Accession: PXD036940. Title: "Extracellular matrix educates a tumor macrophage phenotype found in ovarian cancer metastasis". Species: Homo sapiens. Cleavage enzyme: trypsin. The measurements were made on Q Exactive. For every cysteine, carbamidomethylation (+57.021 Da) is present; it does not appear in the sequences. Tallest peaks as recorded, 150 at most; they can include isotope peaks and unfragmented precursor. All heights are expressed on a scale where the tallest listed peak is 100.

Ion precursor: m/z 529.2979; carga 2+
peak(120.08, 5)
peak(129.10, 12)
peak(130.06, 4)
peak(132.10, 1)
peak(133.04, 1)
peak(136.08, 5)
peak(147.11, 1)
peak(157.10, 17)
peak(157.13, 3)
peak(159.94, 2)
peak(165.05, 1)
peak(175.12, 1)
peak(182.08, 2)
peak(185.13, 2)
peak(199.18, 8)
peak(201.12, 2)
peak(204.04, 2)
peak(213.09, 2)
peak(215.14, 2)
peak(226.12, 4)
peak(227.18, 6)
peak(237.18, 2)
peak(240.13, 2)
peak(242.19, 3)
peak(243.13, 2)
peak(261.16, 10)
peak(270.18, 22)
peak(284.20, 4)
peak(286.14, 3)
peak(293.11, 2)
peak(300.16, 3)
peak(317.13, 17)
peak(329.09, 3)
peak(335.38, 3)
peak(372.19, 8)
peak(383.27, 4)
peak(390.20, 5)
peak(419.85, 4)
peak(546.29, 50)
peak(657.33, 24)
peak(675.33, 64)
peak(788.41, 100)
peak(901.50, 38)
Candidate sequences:
1) [+43.0058]-LLLEGVENK	probable, 90%
Chemical formula: C46H80N12O16; Calculated mass: 1056.5815 Da; Precursor mass error: -0.3 ppm; Matched intensity: 84%; Cleavages seen: 7 of 8; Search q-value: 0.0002; Protein: Long-chain-fatty-acid--CoA ligase 1 (ACSL1, P33121)
Interpreted peaks:
* 788.41 = y7
* 675.33 = y6
* 546.29 = y5
* 901.50 = y8
* 657.33 = y6-18
* 270.18 = b2
* 157.10 = b1
* 129.10 = a1
* 261.16 = y2
* 199.18 = internal LL-28
* 372.19 = y3-18
* 227.18 = internal LL
* 390.20 = y3
* 383.27 = b3
* 286.14 = internal EGV
* 300.16 = internal LEG
* 242.19 = a2
* 215.14 = internal LE-28
* 243.13 = internal LE
* 147.11 = y1